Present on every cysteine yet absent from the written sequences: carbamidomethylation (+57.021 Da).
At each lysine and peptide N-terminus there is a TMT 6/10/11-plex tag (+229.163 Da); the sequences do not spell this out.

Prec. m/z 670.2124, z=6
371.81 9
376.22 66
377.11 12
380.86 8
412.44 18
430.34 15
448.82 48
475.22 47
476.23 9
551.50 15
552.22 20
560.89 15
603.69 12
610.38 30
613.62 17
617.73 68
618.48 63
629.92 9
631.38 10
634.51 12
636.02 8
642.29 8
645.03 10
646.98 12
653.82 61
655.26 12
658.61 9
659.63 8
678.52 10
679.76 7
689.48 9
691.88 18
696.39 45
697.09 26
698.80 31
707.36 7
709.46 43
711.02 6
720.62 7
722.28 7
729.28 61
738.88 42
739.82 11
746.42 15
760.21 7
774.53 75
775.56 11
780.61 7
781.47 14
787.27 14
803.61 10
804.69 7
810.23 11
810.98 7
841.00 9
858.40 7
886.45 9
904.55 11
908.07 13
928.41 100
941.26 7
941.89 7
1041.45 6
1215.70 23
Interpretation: GPPPSGIATLVSGIAGEEPQRGGAPGQAPGALPGPGLVK (prob. 90%)
Molecular formula: C173[13C]8H297N47[15N]2O53
Theoretical neutral mass: 4015.2260 Da
Error: +1.2 ppm
Bonds covered: 5 of 38
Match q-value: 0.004
Protein match: Dynactin subunit 1 (Dctn1, O08788)
Organism: Mus musculus
Assigned peaks:
376.22 → y1
475.22 → y2
371.81 → y5++
448.82 → y7++
722.28 → b6
781.47 → y6-H2O
377.11 → y1 13C
476.23 → y2 13C

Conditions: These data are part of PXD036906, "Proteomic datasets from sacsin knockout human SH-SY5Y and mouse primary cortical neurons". Species of origin: Mus musculus. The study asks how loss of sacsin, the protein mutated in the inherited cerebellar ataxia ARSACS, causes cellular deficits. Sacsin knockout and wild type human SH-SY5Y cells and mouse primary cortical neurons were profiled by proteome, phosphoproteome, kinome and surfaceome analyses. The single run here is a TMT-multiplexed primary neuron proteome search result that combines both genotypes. Protease for the digest: trypsin. Fragmentation was done with CID. Low-resolution MS/MS; allow 0.5 m/z on fragment masses.